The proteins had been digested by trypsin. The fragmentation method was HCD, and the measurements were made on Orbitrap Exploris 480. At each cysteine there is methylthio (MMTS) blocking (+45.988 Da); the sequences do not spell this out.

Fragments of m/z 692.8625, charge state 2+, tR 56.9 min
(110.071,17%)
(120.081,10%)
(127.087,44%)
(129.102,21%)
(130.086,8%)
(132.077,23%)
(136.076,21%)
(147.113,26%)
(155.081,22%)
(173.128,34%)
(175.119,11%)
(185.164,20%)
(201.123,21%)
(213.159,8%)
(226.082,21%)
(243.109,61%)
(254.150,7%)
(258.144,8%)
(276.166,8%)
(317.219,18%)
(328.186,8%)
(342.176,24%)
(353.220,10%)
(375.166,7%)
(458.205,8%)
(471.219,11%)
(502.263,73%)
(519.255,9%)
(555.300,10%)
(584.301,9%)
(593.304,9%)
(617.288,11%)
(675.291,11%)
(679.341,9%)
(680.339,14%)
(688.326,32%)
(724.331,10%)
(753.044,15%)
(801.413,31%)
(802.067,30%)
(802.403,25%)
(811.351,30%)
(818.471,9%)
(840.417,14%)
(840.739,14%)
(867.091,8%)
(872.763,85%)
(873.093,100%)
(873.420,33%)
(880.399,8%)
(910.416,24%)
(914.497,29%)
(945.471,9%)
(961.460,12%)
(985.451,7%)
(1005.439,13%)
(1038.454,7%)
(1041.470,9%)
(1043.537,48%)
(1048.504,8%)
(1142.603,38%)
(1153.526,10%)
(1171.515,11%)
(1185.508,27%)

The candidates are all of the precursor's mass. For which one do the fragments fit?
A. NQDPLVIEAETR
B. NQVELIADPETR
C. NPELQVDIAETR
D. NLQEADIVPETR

B

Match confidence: high, 99%
Labelled peaks: 175.119: y1, 276.166: y2, 502.263: y4, 617.288: y5, 688.326: y6, 801.413: y7, 914.497: y8, 1043.537: y9, 1142.603: y10, 243.109: b2, 342.176: b3, 471.219: b4, 584.301: b5, 226.082: b2-NH3